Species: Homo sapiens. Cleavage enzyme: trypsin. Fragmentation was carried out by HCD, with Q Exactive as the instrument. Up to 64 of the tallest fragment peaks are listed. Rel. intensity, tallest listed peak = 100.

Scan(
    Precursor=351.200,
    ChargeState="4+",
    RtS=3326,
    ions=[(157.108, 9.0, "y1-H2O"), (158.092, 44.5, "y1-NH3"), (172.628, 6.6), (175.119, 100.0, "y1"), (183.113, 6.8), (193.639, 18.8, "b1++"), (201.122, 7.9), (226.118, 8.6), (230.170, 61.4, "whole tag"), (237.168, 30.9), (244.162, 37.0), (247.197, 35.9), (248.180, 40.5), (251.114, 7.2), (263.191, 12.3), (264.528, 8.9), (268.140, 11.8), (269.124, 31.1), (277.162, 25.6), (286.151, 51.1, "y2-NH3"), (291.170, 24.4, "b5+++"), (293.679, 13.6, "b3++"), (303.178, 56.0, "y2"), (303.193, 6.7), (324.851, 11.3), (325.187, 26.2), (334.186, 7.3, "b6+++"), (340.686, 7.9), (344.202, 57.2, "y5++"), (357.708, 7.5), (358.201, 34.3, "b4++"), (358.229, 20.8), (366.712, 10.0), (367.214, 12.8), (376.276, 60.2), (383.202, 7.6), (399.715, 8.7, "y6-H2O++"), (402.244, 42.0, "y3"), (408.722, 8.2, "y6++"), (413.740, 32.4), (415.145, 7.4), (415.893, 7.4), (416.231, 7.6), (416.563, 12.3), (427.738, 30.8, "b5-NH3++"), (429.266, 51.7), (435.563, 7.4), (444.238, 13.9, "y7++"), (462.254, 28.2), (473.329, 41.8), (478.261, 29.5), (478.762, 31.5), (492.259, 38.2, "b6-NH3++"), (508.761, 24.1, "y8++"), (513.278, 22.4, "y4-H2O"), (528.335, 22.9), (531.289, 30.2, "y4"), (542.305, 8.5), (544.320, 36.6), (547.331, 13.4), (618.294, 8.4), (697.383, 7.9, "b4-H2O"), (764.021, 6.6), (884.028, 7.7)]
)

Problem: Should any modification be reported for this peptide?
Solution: Yes, report a TMT 6/10/11-plex tag on the N-terminus.

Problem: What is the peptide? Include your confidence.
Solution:
1) [TMT6plex]-REAEREVQR: confident